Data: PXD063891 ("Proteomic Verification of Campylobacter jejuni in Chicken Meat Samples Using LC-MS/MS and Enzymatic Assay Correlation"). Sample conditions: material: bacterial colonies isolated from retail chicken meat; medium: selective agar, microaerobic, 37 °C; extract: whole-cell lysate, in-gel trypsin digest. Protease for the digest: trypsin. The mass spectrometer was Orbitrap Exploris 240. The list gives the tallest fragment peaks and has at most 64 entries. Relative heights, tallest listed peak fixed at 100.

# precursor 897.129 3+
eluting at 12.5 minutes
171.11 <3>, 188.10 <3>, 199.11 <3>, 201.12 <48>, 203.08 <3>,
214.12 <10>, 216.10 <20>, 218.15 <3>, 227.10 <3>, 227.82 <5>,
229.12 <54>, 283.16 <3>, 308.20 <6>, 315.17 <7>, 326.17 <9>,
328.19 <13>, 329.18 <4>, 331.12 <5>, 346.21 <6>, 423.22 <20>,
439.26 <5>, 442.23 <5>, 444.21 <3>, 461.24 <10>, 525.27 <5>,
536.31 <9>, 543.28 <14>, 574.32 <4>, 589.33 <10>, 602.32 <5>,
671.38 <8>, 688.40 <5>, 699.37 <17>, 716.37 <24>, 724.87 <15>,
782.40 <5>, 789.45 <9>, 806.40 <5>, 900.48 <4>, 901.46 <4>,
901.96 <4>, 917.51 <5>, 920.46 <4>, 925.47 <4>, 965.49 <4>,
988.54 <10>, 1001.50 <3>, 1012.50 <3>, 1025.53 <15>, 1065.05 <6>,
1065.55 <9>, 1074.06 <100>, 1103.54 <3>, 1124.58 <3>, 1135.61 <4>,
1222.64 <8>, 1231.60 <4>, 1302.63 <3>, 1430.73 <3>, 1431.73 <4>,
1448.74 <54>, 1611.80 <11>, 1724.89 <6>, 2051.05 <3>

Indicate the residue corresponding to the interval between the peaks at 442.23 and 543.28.
The step is 101.05; threonine (T) has residue mass 101.05 and matches it.

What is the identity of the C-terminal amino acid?
K (lysine).

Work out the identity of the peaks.
y2 at 218.15, y3 at 346.21, y4 at 461.24, y5 at 589.33, y6 at 688.40, y7 at 789.45, y8 at 917.51, y9 at 988.54, y10 at 1135.61, y11 at 1222.64, y13 at 1448.74, y13(2+) at 724.87, y14 at 1611.80, y14(2+) at 806.40, y15 at 1724.89, y16(2+) at 920.46, y18(2+) at 1025.53, y19(2+) at 1074.06, y20(2+) at 1124.58, b2 at 229.12, b3 at 328.19, b4 at 442.23, b5 at 543.28, b9 at 965.49, y3-NH3 at 329.18, y4-NH3 at 444.21, y6-NH3 at 671.38, y8-NH3 at 900.48, y13-H2O at 1430.73, y19-H2O(2+) at 1065.05, y19-NH3(2+) at 1065.55, b5-H2O at 525.27, a2 at 201.12, int(TP-CO) at 171.11, int(NT-CO) at 188.10, int(TP) at 199.11, int(VN) at 214.12, int(NT) at 216.10, int(PE) at 227.10, int(PPL) at 308.20, int(VNT) at 315.17, int(PLD) at 326.17, int(PPLD) at 423.22, int(PLDL) at 439.26, int(PPLDL) at 536.31, int(PLDLY) at 602.32, int(PPLDLY) at 699.37, y13-H2O+i at 1431.73

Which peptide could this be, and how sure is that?
DLVNTPPLDLYPESFAQTVKDQAK
Probability: 99%

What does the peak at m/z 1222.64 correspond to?
The peak at m/z 1222.64 belongs to y11, i.e. the last 11 residues (SFAQTVKDQAK), charge 1+.